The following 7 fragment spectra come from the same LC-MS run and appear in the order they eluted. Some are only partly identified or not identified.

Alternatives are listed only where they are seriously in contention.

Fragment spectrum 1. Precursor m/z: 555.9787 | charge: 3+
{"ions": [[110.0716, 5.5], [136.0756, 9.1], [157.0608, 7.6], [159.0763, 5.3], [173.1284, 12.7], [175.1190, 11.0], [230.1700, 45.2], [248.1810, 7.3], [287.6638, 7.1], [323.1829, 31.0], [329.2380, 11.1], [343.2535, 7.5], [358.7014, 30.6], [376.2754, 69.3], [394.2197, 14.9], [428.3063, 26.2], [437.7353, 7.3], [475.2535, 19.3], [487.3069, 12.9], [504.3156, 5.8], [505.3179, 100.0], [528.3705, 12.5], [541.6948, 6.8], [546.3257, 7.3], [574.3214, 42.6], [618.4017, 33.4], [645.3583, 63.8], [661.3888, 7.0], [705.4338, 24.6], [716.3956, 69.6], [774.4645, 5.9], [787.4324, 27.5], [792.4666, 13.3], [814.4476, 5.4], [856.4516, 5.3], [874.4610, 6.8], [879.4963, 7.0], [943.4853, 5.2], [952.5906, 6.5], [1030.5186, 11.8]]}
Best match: [TMT6plex]-MNVAAASSSLEK[TMT6plex] (0.99)
Calculated monoisotopic mass: 1664.9173 Da
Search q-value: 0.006
From protein: Skeletal muscle actin 1 (ActSK1, A0A0B5J9E4)
Order not fixed by the main ion series: M1-N2
Peak identities:
| m/z | ion |
|---|---|
| 376.2754 | y1 |
| 505.3179 | y2 |
| 618.4017 | y3 |
| 705.4338 | y4 |
| 792.4666 | y5 |
| 879.4963 | y6 |
| 475.2535 | b2 |
| 574.3214 | b3 |
| 645.3583 | b4 |
| 716.3956 | b5 |
| 787.4324 | b6 |
| 874.4610 | b7 |
| 487.3069 | y2-H2O |
| 856.4516 | b7-H2O |
| 943.4853 | b8-H2O |
| 1030.5186 | b9-H2O |
| 546.3257 | a3 |
| 159.0763 | int AS |
| 230.1700 | intact tag |

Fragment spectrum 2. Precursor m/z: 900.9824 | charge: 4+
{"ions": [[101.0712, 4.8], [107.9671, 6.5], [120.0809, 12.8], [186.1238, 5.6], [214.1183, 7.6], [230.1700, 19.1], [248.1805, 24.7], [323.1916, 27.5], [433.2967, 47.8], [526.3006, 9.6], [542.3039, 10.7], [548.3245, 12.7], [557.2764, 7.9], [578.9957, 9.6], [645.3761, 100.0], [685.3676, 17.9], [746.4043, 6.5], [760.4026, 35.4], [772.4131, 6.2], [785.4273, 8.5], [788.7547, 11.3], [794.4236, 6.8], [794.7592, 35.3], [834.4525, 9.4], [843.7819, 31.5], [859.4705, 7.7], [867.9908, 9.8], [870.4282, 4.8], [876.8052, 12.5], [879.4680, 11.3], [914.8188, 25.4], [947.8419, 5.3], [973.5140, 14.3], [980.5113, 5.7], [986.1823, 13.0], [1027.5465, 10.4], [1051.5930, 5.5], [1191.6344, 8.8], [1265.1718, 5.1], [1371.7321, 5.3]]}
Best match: [TMT6plex]-Q[Ammonia-loss]TDK[TMT6plex]HPNK[TMT6plex]DFGDVTQFVNVDPDGK[TMT6plex] (0.70)
Peak identities:
| m/z | ion |
|---|---|
| 433.2967 | y2 |
| 548.3245 | y3 |
| 645.3761 | y4 |
| 323.1916 | y4++ |
| 760.4026 | y5 |
| 859.4705 | y6 |
| 973.5140 | y7 |
| 557.2764 | b3 |
| 1051.5930 | b5 |
| 526.3006 | b5++ |
| 867.9908 | b9++ |
| 578.9957 | b9+++ |
| 1027.5465 | b12++ |
| 685.3676 | b12+++ |
| 1191.6344 | b15++ |
| 794.7592 | b15+++ |
| 1265.1718 | b16++ |
| 843.7819 | b16+++ |
| 876.8052 | b17+++ |
| 1371.7321 | b18++ |
| 914.8188 | b18+++ |
| 947.8419 | b19+++ |
| 986.1823 | b20+++ |
| 186.1238 | int VN-CO |
| 214.1183 | int VN |
| 101.0712 | imm. Q |
| 120.0809 | imm. F |
| 230.1700 | intact tag |

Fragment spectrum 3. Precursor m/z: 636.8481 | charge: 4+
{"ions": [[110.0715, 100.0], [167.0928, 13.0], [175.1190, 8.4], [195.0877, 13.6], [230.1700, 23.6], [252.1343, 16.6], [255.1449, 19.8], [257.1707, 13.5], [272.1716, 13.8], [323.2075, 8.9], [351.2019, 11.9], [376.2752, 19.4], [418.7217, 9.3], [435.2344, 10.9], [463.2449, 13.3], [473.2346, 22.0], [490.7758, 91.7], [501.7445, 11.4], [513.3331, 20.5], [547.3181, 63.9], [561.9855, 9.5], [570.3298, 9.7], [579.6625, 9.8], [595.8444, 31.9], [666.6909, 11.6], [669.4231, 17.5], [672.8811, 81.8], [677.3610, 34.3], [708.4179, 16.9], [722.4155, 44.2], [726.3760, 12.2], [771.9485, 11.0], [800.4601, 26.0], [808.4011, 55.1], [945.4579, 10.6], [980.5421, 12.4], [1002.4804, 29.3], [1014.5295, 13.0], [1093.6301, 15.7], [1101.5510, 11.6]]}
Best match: [TMT6plex]-DK[TMT6plex]YDLPPGVVGHMELYPR (0.75)
Peak identities:
| m/z | ion |
|---|---|
| 175.1190 | y1 |
| 272.1716 | y2 |
| 435.2344 | y3 |
| 677.3610 | y5 |
| 808.4011 | y6 |
| 945.4579 | y7 |
| 473.2346 | y7++ |
| 1002.4804 | y8 |
| 501.7445 | y8++ |
| 1101.5510 | y9 |
| 726.3760 | y13++ |
| 980.5421 | b4 |
| 490.7758 | b4++ |
| 1093.6301 | b5 |
| 547.3181 | b5++ |
| 595.8444 | b6++ |
| 672.8811 | b8++ |
| 722.4155 | b9++ |
| 771.9485 | b10++ |
| 800.4601 | b11++ |
| 579.6625 | b12+++ |
| 255.1449 | y2-NH3 |
| 167.0928 | int GH-CO |
| 195.0877 | int GH |
| 252.1343 | int PPG |
| 351.2019 | int PPGV |
| 110.0715 | imm. H |
| 230.1700 | intact tag |

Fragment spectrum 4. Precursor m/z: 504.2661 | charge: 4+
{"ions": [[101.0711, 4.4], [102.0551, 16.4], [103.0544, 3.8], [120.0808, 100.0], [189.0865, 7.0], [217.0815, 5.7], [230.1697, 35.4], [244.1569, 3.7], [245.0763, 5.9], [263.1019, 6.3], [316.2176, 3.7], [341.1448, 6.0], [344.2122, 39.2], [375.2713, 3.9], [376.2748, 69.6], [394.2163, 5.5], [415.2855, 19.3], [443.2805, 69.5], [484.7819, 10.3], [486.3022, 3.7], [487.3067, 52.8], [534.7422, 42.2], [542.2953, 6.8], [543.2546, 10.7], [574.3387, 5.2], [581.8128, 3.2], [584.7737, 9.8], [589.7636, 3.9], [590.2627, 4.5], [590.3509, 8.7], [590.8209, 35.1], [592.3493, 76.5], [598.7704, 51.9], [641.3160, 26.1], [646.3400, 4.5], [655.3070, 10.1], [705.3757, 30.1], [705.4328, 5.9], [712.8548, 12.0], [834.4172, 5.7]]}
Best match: none found

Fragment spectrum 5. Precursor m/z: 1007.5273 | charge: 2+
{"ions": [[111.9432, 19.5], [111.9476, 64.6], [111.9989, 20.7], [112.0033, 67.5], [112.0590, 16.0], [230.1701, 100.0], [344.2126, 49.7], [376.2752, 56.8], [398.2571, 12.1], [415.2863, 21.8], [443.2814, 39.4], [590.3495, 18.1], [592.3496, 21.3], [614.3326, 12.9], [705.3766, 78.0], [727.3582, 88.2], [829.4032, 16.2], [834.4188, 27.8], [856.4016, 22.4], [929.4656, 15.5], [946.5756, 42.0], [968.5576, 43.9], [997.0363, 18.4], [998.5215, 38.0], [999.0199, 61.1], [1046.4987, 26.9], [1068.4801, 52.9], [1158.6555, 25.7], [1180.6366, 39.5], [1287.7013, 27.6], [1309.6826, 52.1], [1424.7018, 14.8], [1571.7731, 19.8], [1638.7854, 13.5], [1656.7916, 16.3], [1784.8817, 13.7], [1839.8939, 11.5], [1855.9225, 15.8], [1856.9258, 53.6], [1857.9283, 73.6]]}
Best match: [TMT6plex]-NVFDEPDQLISEK[TMT6plex] with a sodium ion in place of a proton (+21.982 Da) (unlocalised) (0.90)
From protein: Triosephosphate isomerase (E2IQA7)
Peak identities:
| m/z | ion |
|---|---|
| 376.2752 | y1 |
| 592.3496 | y3 |
| 946.5756 | y6 |
| 1180.6366 | y8 |
| 1309.6826 | y9 |
| 1424.7018 | y10 |
| 1571.7731 | y11 |
| 344.2126 | b1 |
| 443.2814 | b2 |
| 590.3495 | b3 |
| 705.3766 | b4 |
| 834.4188 | b5 |
| 1068.4801 | b7 |
| 1638.7854 | b12 |
| 415.2863 | a2 |
| 998.5215 | p-H2O++ |
| 999.0199 | p-NH3++ |
| 230.1701 | intact tag |

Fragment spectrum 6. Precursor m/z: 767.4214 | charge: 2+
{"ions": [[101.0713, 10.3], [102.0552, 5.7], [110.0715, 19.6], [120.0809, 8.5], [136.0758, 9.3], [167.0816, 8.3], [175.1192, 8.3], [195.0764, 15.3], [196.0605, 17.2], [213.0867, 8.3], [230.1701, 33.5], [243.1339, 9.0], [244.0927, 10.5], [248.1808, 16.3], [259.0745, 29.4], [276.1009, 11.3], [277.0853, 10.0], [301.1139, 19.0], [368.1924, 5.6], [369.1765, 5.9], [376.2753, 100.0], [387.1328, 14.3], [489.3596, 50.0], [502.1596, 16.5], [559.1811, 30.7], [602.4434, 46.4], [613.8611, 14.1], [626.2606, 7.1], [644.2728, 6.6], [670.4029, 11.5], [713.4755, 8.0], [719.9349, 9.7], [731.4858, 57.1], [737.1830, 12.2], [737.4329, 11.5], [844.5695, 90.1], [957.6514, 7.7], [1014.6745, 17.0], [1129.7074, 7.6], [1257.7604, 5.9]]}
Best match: EM[Oxidation]QDGILELIK[TMT6plex] (0.99)
Calculated monoisotopic mass: 1532.8323 Da
From protein: Arginine kinase (Q9NH48)
Order not fixed by the main ion series: E1-M2
Peak identities:
| m/z | ion |
|---|---|
| 376.2753 | y1 |
| 489.3596 | y2 |
| 602.4434 | y3 |
| 731.4858 | y4 |
| 844.5695 | y5 |
| 957.6514 | y6 |
| 1014.6745 | y7 |
| 1129.7074 | y8 |
| 1257.7604 | y9 |
| 277.0853 | b2 |
| 713.4755 | y4-H2O |
| 213.0867 | b2-CH4SO |
| 259.0745 | b2-H2O |
| 387.1328 | b3-H2O |
| 502.1596 | b4-H2O |
| 559.1811 | b5-H2O |
| 102.0552 | a1 |
| 243.1339 | int LE |
| 244.0927 | int QD |
| 276.1009 | int M[Oxidation]Q |
| 301.1139 | int QDG |
| 101.0713 | imm. Q |
| 230.1701 | intact tag |

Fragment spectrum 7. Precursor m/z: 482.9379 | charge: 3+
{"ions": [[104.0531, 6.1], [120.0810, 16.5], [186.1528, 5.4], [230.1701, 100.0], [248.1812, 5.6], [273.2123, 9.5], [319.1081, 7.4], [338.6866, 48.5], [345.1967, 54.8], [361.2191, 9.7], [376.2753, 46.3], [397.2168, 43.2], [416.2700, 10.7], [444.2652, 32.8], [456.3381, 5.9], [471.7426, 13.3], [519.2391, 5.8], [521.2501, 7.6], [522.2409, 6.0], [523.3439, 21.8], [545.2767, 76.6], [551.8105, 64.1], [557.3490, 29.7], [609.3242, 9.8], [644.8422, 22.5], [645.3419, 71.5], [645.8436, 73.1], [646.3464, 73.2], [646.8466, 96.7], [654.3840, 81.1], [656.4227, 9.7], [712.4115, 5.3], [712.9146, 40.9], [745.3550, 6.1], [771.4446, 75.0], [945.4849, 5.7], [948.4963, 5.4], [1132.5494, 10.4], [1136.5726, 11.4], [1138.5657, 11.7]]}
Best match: [TMT6plex]-DVIVDMFK[TMT6plex], carrying a sodium ion in place of a proton (+21.982 Da) at an undetermined site (0.90)
From protein: glutathione transferase (PGDS, I6LWU2)
Peak identities:
| m/z | ion |
|---|---|
| 376.2753 | y1 |
| 523.3439 | y2 |
| 654.3840 | y3 |
| 551.8105 | y7++ |
| 345.1967 | b1 |
| 444.2652 | b2 |
| 557.3490 | b3 |
| 656.4227 | b4 |
| 416.2700 | a2 |
| 104.0531 | imm. M |
| 120.0810 | imm. F |
| 230.1701 | intact tag |

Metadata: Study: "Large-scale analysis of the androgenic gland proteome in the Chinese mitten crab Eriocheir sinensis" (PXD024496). Sample from Eriocheir sinensis. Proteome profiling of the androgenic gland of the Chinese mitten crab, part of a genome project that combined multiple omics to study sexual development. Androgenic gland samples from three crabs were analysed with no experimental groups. Sample conditions: material: androgenic gland. Protease for the digest: trypsin. Mass spectrometer: Q Exactive HF. Fragmentation method: HCD.